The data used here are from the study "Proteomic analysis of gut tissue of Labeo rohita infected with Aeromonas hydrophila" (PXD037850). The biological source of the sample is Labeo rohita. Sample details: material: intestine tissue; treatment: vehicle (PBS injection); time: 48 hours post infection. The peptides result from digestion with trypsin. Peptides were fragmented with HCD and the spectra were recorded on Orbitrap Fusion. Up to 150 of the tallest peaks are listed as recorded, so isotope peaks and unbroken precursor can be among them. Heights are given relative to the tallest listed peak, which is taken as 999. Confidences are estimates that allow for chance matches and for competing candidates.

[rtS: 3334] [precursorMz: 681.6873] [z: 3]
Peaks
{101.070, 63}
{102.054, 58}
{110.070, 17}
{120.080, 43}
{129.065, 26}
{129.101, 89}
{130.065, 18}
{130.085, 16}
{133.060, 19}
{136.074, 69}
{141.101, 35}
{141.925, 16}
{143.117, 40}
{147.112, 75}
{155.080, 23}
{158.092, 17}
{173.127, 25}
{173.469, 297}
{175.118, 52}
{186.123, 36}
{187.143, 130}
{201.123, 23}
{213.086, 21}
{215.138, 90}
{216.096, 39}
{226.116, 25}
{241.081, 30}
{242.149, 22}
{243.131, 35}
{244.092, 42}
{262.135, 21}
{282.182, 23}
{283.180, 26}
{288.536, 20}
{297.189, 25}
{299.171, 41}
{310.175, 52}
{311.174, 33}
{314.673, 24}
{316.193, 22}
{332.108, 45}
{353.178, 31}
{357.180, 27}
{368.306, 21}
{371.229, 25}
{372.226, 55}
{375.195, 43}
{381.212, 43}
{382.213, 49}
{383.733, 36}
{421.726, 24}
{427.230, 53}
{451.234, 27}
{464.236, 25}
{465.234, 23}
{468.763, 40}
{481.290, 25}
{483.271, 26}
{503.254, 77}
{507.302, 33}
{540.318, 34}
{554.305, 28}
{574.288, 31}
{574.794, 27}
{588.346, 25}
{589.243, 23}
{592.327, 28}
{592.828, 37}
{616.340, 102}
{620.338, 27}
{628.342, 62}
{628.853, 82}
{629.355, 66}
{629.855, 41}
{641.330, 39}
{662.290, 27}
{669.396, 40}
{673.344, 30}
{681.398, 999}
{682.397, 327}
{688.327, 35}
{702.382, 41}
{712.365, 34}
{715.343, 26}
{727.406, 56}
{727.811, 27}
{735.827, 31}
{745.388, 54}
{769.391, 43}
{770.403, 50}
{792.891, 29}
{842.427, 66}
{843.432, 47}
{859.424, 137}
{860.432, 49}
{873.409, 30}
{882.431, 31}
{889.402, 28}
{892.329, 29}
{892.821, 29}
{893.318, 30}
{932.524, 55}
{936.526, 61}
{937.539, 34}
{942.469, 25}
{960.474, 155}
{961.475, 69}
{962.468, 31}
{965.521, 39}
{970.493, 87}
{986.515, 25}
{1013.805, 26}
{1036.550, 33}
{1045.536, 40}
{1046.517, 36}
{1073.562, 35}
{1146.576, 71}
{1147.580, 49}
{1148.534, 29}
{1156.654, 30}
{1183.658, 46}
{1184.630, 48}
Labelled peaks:
- Imm-Q, 101.07
- Imm-E, 102.05
- y_1-NH3+, 158.09
- y_1+, 175.12
- b_1+, 186.12
- y_4-H2O++, 243.13
- b_5++, 314.67
- b_3+, 372.23
- y_3+, 375.20
- b_7++, 421.73
- y_4+, 503.25
- b_10++, 592.83
- y_5+, 616.34
- b_5+, 628.34
- b_11-NH3++, 641.33
- b_6+, 727.41
- y_6+, 745.39
- b_7+, 842.43
- b_7+ 13C, 843.43
- y_7+, 859.42
- y_7+ 13C, 860.43
- y_8-H2O+, 942.47
- y_8+, 960.47
- y_8+ 13C, 961.48
- b_8+, 970.49
- y_9+, 1073.56
- b_10+, 1184.63
Putative peptide: [Carbamidomethyl]-KSVQQVDQLTNELQAER
Probability correct: 35%
Alternative assignments: K[Carbamidomethyl]SVQQVDQLTNELQAER (25%)
Observed mass: 2042.040 Da